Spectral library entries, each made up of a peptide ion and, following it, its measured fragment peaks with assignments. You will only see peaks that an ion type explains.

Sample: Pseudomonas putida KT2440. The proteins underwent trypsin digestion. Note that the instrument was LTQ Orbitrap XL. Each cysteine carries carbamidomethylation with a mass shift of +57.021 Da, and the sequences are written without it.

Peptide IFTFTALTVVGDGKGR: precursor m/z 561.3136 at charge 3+
• 120.081 → 100 [Imm-F]
• 221.128 → 32 [internal FT-CO]
• 233.164 → 63 [a2]
• 249.122 → 19 [internal FT]
• 261.160 → 19 [b2]
• 417.256 → 19 [y4]
• 587.333 → 9 [y12 2+]
• 589.303 → 52 [y6]
• 688.372 → 43 [y7]
• 711.388 → 5 [y14 2+]
• 787.438 → 18 [y8]
• 888.486 → 38 [y9]
• 1001.566 → 16 [y10]
• 1173.650 → 3 [y12]
P(correct): 0.99

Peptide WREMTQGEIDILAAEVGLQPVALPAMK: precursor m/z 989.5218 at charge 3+
• 446.242 → 100 [y4]
• 559.326 → 14 [y5]
• 623.774 → 17 [b10 2+]
• 630.363 → 6 [y6]
• 680.310 → 9 [b11 2+]
• 736.863 → 3 [b12 2+]
• 772.376 → 6 [b13 2+]
• 826.484 → 89 [y8]
• 872.426 → 3 [b15 2+]
• 937.523 → 7 [y9-NH3]
• 954.537 → 10 [y9]
• 1018.432 → 6 [b8]
• 1067.626 → 13 [y10]
• 1124.645 → 53 [y11]
• 1223.718 → 10 [y12]
• 1246.546 → 20 [b10]
• 1352.767 → 3 [y13]
• 1359.636 → 13 [b11]
• 1423.798 → 3 [y14]
• 1472.721 → 9 [b12]
• 1543.765 → 3 [b13]
• 1743.825 → 3 [b15]
P(correct): 0.99

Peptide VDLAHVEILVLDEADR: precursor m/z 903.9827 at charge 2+
• 175.118 → 34 [y1]
• 328.185 → 5 [b3]
• 490.222 → 13 [y4]
• 508.287 → 32 [a5]
• 536.280 → 52 [b5]
• 635.351 → 42 [b6]
• 704.872 → 51 [y12 2+]
• 718.338 → 18 [y6]
• 764.395 → 12 [b7]
• 796.932 → 10 [y14 2+]
• 817.401 → 26 [y7]
• 930.477 → 31 [y8]
• 1043.579 → 31 [y9]
• 1172.610 → 100 [y10]
• 1271.681 → 76 [y11]
• 1408.749 → 13 [y12]
P(correct): 0.99

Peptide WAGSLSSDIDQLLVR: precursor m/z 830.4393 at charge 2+
• 159.091 → 45 [Imm-W]
• 175.118 → 17 [y1]
• 230.128 → 30 [a2]
• 258.123 → 32 [b2]
• 274.187 → 7 [y2]
• 315.143 → 11 [b3]
• 384.165 → 12 [b4-H2O]
• 387.274 → 7 [y3]
• 628.412 → 19 [y5]
• 743.443 → 20 [y6]
• 856.526 → 20 [y7]
• 971.556 → 20 [y8]
• 1058.582 → 46 [y9]
• 1145.613 → 100 [y10]
• 1258.699 → 26 [y11]
• 1345.736 → 8 [y12]
• 1402.750 → 57 [y13]
• 1473.789 → 13 [y14]
P(correct): 0.99